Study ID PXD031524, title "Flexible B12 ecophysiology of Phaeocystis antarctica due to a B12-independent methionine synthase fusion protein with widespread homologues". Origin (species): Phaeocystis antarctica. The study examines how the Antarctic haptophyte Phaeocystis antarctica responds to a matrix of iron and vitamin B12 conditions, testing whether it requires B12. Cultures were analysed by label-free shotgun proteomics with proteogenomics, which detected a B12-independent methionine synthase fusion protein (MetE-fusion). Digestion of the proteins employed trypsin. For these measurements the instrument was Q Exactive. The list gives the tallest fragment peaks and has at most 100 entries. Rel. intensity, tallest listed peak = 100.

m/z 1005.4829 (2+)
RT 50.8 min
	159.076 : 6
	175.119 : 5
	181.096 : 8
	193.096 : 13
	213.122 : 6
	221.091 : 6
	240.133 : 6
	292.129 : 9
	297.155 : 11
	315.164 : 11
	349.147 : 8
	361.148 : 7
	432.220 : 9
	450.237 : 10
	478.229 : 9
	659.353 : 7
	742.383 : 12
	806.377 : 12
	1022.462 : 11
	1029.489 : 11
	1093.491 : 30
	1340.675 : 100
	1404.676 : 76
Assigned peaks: y13-CH4SO 1340.675, y13 1404.676, y10 1093.491, GY-CO internal 193.096, y7 806.377, y7-CH4SO 742.383, y10-CH4SO 1029.489, b4-H2O 297.155, b4 315.164, y9 1022.462, a5 450.237, b5 478.229, YQ internal 292.129, y3 432.220, y6 659.353, b3-H2O 240.133, GY internal 221.091, b2 159.076, y1 175.119
Matches:
  SAVGYQPTLATDM(+15.99)GGLQER, 99%
PTMs: oxidation on M13
Elemental formula: C84H136N24O31S
Calculated mass: 2008.9524 Da
Matched intensity: 93%
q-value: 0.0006
Species: Phaeocystis antarctica
Cleavage: one end was not made by the enzyme